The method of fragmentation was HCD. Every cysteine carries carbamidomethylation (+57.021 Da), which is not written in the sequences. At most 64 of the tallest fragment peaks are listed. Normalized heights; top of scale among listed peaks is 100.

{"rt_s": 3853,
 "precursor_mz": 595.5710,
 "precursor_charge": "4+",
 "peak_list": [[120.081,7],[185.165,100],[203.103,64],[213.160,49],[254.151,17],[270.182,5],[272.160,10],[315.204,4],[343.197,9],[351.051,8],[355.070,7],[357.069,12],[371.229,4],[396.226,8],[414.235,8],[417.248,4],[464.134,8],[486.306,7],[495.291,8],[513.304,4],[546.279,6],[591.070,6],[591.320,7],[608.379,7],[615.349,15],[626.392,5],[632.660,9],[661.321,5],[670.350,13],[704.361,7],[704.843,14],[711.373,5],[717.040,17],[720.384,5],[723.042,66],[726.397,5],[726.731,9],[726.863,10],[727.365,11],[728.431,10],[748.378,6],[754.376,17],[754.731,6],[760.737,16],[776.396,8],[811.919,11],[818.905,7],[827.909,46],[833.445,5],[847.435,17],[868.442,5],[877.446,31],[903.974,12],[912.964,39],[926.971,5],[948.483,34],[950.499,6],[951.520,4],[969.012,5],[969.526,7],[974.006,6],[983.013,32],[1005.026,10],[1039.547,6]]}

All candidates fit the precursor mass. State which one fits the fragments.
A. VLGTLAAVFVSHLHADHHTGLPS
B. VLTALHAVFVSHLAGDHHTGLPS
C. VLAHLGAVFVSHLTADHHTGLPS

A fits best.

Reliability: confident
Fragment assignments: 185.165 [a2], 723.042 [y21 3+], 203.103 [y2], 213.160 [b2], 827.909 [y15 2+], 912.964 [y17 2+], 948.483 [y18 2+], 877.446 [y16 2+], 754.376 [y14 2+], 254.151 [LGT-H2O internal], 760.737 [y22 3+], 704.843 [y13 2+], 670.350 [y19 3+], 1005.026 [y19 2+], 272.160 [LGT internal], 343.197 [GTLA internal], 632.660 [y18 3+], 726.731 [b21 3+ isotope], 608.379 [b7-H2O], 818.905 [y15-H2O 2+], 120.081 [imm. F], 591.320 [prec-NH3 4+], 748.378 [y7], 591.070 [prec-H2O 4+], 726.397 [b21 3+], 661.321 [y12 2+], 626.392 [b7], 270.182 [b3], 868.442 [y16-H2O 2+], 371.229 [b4], 417.248 [AVFV internal]